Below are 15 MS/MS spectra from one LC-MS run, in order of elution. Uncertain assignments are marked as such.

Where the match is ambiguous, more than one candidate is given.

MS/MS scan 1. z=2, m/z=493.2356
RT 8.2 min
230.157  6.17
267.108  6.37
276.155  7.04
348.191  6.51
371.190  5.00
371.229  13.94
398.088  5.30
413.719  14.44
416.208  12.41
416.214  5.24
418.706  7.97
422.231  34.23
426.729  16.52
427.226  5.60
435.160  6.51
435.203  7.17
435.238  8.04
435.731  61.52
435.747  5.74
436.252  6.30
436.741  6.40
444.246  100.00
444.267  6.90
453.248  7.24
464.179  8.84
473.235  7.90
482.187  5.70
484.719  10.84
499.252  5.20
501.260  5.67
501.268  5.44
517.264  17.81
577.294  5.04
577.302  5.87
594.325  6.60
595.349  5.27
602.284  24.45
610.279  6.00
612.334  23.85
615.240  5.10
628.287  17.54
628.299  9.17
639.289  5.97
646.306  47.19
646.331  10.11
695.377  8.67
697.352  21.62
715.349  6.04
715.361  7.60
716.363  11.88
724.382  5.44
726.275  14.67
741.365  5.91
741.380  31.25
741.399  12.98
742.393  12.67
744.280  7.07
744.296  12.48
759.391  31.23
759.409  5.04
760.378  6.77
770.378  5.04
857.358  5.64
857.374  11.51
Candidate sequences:
  KIETS(+79.97)AEK [0.90]
  KIET(+79.97)SAEK [0.10]
These differ only in where the modification sits.
Labelled peaks (first sequence): 276.16: y2, 615.24: y5, 744.28: y6, 857.36: y7, 371.23: b3, 416.21: y4-H3PO4, 517.26: y5-H3PO4, 646.31: y6-H3PO4, 726.28: y6-H2O, 759.39: y7-H3PO4, 612.33: b6-H3PO4, 741.38: b7-H3PO4, 371.19: b7-H3PO4²⁺, 444.25: p-H3PO4²⁺, 484.72: p-NH3²⁺

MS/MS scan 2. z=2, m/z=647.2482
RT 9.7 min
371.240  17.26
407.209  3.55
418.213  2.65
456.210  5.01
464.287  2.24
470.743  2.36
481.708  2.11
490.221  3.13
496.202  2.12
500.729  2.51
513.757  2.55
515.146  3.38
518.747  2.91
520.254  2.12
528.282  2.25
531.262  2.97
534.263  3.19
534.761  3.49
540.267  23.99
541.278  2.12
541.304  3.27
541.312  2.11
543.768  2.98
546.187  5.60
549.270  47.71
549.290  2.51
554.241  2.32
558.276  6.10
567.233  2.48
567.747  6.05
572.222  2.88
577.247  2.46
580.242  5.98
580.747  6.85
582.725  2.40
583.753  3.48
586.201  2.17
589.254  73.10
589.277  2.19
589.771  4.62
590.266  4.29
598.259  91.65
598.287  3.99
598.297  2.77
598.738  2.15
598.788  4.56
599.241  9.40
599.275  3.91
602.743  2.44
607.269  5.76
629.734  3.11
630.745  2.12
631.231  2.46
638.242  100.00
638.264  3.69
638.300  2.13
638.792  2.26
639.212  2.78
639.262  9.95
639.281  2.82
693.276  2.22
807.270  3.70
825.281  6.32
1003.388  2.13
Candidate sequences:
  ESS(+79.97)RDTS(+79.97)PVR [0.70]
  ES(+79.97)SRDTS(+79.97)PVR [0.15]
  ESS(+79.97)RDT(+79.97)SPVR [0.05]
These differ only in where the modification sits.
Labelled peaks (first sequence): 371.24: y3, 639.28: y5, 582.73: y9²⁺, 541.31: y5-H3PO4, 490.22: y8-H3PO4²⁺, 825.28: b7-H3PO4, 598.26: p-H3PO4²⁺, 638.24: p-H2O²⁺

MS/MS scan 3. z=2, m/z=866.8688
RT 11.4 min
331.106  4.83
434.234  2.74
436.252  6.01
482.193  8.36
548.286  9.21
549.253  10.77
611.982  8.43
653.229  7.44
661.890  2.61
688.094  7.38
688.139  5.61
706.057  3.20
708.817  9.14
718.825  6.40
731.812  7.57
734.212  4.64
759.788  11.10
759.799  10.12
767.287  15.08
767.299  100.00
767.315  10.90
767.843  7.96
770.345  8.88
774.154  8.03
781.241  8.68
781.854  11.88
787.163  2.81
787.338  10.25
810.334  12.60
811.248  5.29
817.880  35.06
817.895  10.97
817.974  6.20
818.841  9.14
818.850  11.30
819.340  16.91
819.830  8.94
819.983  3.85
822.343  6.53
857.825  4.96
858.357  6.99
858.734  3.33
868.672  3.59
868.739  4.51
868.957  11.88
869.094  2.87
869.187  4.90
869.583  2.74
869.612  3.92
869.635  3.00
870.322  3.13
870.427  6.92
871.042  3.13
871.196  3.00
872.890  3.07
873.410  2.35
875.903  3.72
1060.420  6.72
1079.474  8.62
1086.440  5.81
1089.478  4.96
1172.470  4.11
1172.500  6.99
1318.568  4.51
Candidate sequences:
  AKPPS(+79.97)SSSTC(+57.02)TDSATR [0.60]
  AKPPSSS(+79.97)STC(+57.02)TDSATR [0.10]
  AKPPSSSS(+79.97)TC(+57.02)TDSATR [0.05]
  AKPPSS(+79.97)SSTC(+57.02)TDSATR [0.05]
These differ only in where the modification sits.
Labelled peaks (first sequence): 434.23: y4, 549.25: y5, 810.33: y7, 1172.47: y11, 767.30: y14²⁺, 822.34: b8, 817.88: p-H3PO4²⁺, 858.36: p-NH3²⁺

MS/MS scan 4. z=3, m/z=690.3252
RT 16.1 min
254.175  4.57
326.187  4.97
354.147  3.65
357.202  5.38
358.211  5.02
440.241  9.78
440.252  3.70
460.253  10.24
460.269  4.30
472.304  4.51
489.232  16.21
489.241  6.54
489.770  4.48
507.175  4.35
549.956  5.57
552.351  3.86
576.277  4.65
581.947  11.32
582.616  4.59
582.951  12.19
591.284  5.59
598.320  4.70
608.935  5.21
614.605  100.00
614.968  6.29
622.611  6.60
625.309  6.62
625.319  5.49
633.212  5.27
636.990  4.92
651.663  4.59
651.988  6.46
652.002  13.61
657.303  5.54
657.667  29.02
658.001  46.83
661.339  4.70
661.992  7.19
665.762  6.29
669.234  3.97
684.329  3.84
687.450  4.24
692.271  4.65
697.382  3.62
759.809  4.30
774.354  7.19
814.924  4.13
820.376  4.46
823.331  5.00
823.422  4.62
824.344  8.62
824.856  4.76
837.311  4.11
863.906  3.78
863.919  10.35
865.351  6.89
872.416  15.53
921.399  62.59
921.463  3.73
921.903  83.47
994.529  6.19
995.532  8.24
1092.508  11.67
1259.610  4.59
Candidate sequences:
  VKPVGAAGGSST(+79.97)PS(+79.97)PRPSTR [0.40]
  VKPVGAAGGS(+79.97)STPS(+79.97)PRPSTR [0.30]
  VKPVGAAGGSS(+79.97)TPS(+79.97)PRPSTR [0.20]
These differ only in where the modification sits.
Labelled peaks (first sequence): 460.25: y4, 357.20: y6²⁺, 489.23: y8²⁺, 921.40: y18²⁺, 614.61: y18³⁺, 657.30: y19³⁺, 552.35: b6, 1092.51: b12, 440.24: y8-H3PO4²⁺, 774.35: y16-H3PO4²⁺, 872.42: y18-H3PO4²⁺, 994.53: b12-H3PO4, 657.67: p-H3PO4³⁺, 658.00: p-H3PO4³⁺ iso1, 921.90: y18²⁺ iso1

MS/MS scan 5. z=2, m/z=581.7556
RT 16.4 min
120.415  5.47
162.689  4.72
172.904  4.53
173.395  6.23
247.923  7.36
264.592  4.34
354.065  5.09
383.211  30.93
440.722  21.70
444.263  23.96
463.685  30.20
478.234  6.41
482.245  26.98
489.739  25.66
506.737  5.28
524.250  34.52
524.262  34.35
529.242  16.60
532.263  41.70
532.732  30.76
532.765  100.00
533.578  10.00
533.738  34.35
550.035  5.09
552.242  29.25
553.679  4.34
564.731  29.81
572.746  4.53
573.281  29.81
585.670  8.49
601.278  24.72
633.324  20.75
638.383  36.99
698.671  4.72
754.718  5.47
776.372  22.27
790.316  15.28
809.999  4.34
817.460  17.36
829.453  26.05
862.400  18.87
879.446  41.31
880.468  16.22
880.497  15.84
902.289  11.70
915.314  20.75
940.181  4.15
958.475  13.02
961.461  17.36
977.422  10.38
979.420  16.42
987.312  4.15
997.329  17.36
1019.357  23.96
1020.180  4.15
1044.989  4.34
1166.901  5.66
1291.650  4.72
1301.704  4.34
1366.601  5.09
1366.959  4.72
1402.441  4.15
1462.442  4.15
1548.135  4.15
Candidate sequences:
  NADS(+79.97)GVHLNR [0.90]
Labelled peaks: 638.38: y5, 862.40: y7, 977.42: y8, 879.45: y8-H3PO4, 776.37: b8-H3PO4, 532.77: p-H3PO4²⁺, 572.75: p-H2O²⁺

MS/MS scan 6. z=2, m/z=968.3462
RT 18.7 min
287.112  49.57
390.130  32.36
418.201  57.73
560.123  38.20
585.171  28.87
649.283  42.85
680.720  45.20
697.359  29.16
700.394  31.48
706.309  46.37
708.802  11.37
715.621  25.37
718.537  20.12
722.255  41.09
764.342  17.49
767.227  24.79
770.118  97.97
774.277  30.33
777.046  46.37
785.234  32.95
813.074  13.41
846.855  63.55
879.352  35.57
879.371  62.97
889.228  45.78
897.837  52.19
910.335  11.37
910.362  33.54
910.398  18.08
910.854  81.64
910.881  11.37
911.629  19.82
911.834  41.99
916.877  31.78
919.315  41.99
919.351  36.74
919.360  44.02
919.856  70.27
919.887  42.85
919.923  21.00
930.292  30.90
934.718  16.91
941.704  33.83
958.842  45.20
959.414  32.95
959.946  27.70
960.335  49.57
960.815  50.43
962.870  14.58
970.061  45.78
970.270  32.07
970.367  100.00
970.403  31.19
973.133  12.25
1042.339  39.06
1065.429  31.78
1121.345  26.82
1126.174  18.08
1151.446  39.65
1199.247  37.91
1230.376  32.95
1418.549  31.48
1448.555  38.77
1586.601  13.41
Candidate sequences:
  DGTDTS(+79.97)QSGEDGGC(+57.02)WQR [0.45]
  DGTDT(+79.97)SQSGEDGGC(+57.02)WQR [0.35]
  DGT(+79.97)DTSQSGEDGGC(+57.02)WQR [0.10]
These differ only in where the modification sits.
Labelled peaks (first sequence): 649.28: y4, 706.31: y5, 1151.45: y10, 774.28: y13²⁺, 785.23: b7, 1230.38: b12, 767.23: b7-H2O, 919.36: p-H3PO4²⁺, 919.86: p-H3PO4²⁺ iso1

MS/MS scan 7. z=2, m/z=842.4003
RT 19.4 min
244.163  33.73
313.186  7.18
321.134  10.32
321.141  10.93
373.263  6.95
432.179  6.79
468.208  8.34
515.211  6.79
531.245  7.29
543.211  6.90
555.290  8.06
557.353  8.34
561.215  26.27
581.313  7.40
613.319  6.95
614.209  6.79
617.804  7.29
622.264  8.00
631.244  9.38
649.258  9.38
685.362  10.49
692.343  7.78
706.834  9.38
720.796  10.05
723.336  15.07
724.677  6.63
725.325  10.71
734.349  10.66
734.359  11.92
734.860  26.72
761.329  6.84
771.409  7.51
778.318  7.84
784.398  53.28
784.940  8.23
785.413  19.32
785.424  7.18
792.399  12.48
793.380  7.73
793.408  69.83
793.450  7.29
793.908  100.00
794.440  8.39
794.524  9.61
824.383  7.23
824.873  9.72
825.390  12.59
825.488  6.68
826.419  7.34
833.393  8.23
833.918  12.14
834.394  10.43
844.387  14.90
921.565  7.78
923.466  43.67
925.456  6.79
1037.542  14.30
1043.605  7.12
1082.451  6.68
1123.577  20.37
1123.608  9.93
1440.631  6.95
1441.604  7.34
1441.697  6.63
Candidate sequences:
  SESQESLVTS(+79.97)PSKPK [0.60]
  SESQESLVTSPS(+79.97)KPK [0.40]
These differ only in where the modification sits.
Labelled peaks (first sequence): 244.16: y2, 723.34: y6, 824.38: y7, 923.47: y8, 1123.58: y10, 734.36: y13²⁺, 432.18: b4, 561.22: b5, 761.33: b7, 1440.63: b13, 825.49: y8-H3PO4, 617.80: y11-H2O²⁺, 685.36: y13-H3PO4²⁺, 543.21: b5-H2O, 793.41: p-H3PO4²⁺, 833.39: p-H2O²⁺, 313.19: internal-PSK, 793.91: p-H3PO4²⁺ iso1

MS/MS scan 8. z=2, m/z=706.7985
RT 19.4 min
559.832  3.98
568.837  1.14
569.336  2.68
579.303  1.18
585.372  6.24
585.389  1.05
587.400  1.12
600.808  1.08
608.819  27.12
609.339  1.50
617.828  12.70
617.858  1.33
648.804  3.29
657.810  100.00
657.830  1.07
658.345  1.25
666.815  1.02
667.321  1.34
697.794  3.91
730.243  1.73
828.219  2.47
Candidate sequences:
  QSGTRHTES(+79.97)SSR [0.15]
  QSGTRHTESS(+79.97)SR [0.15]
  QSGTRHTESSS(+79.97)R [0.15]
  QSGTRHT(+79.97)ESSSR [0.05]
These differ only in where the modification sits.
Labelled peaks (first sequence): 667.32: b6, 657.81: p-H3PO4²⁺, 697.79: p-H2O²⁺

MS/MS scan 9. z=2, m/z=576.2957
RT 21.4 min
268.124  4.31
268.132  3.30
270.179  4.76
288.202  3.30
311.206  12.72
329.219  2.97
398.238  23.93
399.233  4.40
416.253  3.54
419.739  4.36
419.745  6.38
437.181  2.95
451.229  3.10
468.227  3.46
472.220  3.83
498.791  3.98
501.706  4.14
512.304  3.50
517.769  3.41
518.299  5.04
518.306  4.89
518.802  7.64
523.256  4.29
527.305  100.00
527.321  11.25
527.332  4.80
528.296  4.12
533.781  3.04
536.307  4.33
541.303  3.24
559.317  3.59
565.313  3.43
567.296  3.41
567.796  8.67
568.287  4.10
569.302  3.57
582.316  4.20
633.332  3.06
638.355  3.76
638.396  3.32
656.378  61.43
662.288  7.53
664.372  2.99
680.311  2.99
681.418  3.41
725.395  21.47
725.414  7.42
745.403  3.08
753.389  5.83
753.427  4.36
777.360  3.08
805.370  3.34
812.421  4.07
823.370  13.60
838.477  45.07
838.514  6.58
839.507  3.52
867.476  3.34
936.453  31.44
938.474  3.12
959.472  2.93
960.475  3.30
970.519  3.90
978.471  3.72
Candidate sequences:
  SKLS(+79.97)PSPSLR [0.99]
Labelled peaks: 288.20: y2, 559.32: y5, 656.38: y6, 823.37: y7, 936.45: y8, 329.22: b3, 680.31: b6, 777.36: b7, 541.30: y5-H2O, 638.36: y6-H2O, 725.40: y7-H3PO4, 805.37: y7-H2O, 838.48: y8-H3PO4, 419.75: y8-H3PO4²⁺, 311.21: b3-H2O, 398.24: b4-H3PO4, 582.32: b6-H3PO4, 662.29: b6-H2O, 959.47: b9-H2O, 527.31: p-H3PO4²⁺, 567.30: p-H2O²⁺, 960.48: b9-H2O iso1

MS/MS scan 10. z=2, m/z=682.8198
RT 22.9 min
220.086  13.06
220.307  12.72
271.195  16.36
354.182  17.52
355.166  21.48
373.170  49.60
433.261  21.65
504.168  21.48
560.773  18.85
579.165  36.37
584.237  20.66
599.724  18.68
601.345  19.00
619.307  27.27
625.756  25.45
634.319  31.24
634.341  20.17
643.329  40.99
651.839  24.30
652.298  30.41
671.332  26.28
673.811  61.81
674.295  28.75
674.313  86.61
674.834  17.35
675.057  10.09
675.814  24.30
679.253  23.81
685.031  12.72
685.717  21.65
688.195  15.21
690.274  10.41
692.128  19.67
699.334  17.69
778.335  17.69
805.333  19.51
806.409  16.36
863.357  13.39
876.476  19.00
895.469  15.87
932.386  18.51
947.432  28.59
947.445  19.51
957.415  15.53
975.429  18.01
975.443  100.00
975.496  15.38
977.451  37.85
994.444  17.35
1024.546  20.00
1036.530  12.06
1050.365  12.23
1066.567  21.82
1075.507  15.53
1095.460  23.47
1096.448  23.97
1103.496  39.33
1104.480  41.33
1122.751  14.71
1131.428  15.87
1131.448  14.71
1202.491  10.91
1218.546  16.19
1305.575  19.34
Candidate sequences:
  RLYY(+79.97)EGLQDK [0.99]
Labelled peaks: 932.39: y7, 1095.46: y8, 433.26: b3, 805.33: b5, 975.43: b7, 1103.50: b8, 1218.55: b9, 373.17: y3-NH3, 671.33: y6-H2O, 957.42: b7-H2O, 947.45: a7, 1075.51: a8, 673.81: p-H2O²⁺, 674.30: p-NH3²⁺, 674.31: p-H2O²⁺ iso1

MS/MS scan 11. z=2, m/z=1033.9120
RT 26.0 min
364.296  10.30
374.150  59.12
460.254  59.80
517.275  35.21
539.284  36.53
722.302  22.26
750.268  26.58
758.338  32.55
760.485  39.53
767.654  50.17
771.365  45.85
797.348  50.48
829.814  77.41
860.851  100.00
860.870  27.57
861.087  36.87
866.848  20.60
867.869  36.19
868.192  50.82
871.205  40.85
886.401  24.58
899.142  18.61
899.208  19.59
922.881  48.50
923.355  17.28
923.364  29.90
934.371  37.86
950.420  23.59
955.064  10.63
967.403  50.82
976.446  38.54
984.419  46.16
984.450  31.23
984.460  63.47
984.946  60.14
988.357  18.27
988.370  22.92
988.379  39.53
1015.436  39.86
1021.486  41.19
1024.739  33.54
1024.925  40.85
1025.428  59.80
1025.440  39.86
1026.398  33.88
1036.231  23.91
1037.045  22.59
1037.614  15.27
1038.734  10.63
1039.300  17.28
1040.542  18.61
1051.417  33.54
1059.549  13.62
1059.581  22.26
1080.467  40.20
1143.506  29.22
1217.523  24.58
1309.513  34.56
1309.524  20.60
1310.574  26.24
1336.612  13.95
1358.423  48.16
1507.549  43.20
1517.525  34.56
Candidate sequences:
  VNC(+57.02)YGQEVESMET(+79.97)PESK [0.50]
  VNC(+57.02)YGQEVES(+79.97)METPESK [0.20]
  VNC(+57.02)YGQEVESMETPES(+79.97)K [0.20]
These differ only in where the modification sits.
Labelled peaks (first sequence): 988.37: y8, 374.15: b3, 722.30: b6, 950.42: b8

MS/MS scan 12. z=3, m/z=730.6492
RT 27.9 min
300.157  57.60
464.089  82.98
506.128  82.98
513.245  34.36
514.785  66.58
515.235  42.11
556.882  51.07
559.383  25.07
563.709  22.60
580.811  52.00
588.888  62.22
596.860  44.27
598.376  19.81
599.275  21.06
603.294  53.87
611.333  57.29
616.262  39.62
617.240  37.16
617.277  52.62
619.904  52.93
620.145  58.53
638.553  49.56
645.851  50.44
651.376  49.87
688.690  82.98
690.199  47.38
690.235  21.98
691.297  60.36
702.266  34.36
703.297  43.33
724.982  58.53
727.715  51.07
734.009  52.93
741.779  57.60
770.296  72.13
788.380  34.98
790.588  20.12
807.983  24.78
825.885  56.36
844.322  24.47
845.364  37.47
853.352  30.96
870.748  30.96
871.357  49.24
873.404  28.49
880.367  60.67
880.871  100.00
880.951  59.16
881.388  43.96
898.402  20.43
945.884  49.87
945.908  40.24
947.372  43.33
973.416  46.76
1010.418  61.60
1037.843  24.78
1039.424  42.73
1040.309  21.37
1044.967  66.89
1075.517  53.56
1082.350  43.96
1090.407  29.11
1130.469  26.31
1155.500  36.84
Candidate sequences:
  LGEMWNNTAADDKQPY(+79.97)EK [0.85]
Labelled peaks: 880.37: y14²⁺, 945.88: y15²⁺, 1010.42: y16²⁺, 300.16: b3, 617.28: b5, 845.36: b7, 871.36: y14-H2O²⁺, 599.28: b5-H2O, 724.98: p-NH3³⁺, 880.87: y14²⁺ iso1

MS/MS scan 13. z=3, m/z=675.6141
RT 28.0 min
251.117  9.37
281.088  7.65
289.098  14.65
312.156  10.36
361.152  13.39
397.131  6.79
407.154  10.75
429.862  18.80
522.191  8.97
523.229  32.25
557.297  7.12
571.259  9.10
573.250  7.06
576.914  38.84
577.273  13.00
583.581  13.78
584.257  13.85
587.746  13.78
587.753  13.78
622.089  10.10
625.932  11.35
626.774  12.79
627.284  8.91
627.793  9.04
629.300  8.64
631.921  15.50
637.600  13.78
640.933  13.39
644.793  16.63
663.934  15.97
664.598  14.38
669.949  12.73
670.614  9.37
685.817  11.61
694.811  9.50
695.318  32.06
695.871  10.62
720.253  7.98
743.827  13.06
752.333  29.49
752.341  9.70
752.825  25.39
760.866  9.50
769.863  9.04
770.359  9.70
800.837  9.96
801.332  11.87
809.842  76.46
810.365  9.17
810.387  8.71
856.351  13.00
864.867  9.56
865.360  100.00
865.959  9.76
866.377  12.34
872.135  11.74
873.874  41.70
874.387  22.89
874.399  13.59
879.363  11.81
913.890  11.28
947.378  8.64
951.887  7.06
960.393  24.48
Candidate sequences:
  DYQDDTLELY(+79.97)NREDR [0.90]
Labelled peaks: 523.23: y7²⁺, 587.75: y8²⁺, 694.81: y10²⁺, 752.33: y11²⁺, 809.84: y12²⁺, 873.87: y13²⁺, 407.15: b3, 522.19: b4, 685.82: y10-H2O²⁺, 743.83: y11-NH3²⁺, 800.84: y12-H2O²⁺, 801.33: y12-NH3²⁺, 864.87: y13-H2O²⁺, 865.36: y13-NH3²⁺, 720.25: b6-H2O, 669.95: p-NH3³⁺

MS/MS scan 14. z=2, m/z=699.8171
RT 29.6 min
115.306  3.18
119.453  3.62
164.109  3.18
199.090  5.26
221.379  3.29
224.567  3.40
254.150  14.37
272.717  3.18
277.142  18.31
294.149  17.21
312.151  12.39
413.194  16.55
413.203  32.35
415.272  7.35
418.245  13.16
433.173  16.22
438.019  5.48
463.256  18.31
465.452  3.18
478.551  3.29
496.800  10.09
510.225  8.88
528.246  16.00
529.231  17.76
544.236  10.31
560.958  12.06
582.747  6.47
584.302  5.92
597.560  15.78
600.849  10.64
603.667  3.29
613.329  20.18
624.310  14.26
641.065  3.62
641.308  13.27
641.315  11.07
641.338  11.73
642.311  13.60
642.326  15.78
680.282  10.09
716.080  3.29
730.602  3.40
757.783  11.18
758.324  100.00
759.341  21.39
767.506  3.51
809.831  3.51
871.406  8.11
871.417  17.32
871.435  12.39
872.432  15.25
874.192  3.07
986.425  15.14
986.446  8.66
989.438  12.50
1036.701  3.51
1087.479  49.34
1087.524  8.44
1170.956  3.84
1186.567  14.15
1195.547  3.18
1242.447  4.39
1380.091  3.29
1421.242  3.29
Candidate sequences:
  DPVTDIPY(+79.97)ATAR [0.99]
Labelled peaks: 418.25: y4, 758.32: y6, 871.41: y7, 986.43: y8, 1087.48: y9, 544.24: y9²⁺, 1186.57: y10, 642.31: y11²⁺, 312.15: b3, 413.20: b4, 641.32: b6, 294.15: b3-H2O, 510.23: b5-H2O

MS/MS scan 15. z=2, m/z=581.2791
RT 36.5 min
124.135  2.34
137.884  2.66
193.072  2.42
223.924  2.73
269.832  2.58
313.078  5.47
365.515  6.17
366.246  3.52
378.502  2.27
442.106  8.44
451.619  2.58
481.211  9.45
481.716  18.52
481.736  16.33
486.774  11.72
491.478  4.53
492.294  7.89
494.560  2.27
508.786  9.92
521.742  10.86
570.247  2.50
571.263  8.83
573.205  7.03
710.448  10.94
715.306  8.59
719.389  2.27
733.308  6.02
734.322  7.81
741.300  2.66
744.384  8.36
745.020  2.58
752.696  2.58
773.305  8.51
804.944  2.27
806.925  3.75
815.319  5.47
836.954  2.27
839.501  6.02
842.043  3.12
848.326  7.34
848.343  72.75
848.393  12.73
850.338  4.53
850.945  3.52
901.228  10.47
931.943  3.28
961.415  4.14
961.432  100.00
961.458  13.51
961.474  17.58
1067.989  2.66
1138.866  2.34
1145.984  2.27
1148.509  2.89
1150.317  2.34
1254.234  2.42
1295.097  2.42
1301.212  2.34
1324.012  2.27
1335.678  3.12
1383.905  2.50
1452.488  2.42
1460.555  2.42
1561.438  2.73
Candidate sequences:
  SIIDY(+79.97)TLEK [0.95]
Labelled peaks: 733.31: y5, 848.34: y6, 961.43: y7, 481.21: y7²⁺, 773.31: b6, 715.31: y5-H2O

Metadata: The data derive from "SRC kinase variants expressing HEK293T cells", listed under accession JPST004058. Taxonomy: Homo sapiens. Peptides were produced with trypsin as the protease.